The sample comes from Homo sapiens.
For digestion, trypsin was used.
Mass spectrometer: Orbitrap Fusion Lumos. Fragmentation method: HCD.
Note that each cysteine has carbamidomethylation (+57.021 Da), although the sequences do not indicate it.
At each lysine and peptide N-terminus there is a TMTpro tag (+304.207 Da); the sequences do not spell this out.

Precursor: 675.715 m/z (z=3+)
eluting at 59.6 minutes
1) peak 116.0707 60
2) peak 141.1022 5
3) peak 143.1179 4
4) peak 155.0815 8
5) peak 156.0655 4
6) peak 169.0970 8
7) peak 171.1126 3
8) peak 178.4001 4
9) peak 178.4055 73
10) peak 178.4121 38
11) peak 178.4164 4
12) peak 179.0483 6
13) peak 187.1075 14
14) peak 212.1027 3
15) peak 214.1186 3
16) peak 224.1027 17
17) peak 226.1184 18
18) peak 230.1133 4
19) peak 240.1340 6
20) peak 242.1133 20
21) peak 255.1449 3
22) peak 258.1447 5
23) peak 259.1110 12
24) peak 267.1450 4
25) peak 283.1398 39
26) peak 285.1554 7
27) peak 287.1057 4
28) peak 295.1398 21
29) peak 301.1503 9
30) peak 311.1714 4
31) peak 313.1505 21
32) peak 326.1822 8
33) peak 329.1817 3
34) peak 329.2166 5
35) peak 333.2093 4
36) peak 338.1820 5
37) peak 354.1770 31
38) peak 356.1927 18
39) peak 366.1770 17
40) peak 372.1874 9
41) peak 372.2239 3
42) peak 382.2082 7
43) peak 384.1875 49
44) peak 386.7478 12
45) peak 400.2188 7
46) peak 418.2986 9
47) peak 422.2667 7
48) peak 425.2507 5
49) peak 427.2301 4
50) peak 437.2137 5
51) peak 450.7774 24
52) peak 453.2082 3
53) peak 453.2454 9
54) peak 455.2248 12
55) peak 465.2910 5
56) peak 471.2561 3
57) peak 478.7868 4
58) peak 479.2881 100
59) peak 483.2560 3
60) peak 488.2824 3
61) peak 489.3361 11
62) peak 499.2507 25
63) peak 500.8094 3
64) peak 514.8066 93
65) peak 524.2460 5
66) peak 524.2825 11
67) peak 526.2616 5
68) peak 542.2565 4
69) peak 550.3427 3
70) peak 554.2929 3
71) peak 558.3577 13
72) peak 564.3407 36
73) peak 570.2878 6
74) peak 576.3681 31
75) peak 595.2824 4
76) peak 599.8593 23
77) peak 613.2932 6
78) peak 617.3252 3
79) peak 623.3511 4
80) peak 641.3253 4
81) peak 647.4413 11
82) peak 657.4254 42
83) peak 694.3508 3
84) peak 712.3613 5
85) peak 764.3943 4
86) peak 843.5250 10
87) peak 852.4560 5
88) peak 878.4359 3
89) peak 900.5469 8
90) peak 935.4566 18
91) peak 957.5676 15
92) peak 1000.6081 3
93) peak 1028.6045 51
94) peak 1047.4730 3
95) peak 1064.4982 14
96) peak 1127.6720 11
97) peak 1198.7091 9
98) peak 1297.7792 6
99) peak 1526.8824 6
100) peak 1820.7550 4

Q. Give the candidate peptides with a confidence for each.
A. LASVPAGGAVAVSAAPGSAAP (0.99)

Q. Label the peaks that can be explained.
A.
116.0707: y1
169.0970: y2-H2O
187.1075: y2
212.1027: internal SAA-H2O
224.1027: internal PGS-H2O
226.1184: internal PAG
230.1133: internal SAA
240.1340: y3-H2O
242.1133: internal PGS
258.1447: y3
283.1398: internal PAGG
285.1554: internal GGAV
313.1505: internal APGS
329.1817: internal AVSA
354.1770: internal PAGGA
384.1875: y5-H2O
418.2986: b1
453.2454: internal PAGGAV
489.3361: b2
499.2507: y6
558.3577: b3-H2O
570.2878: y7
576.3681: b3
641.3253: y8
657.4254: b4-H2O
843.5250: b6
900.5469: b7
957.5676: b8
1000.6081: a9
1028.6045: b9
1127.6720: b10
1198.7091: b11
1297.7792: b12
1526.8824: b15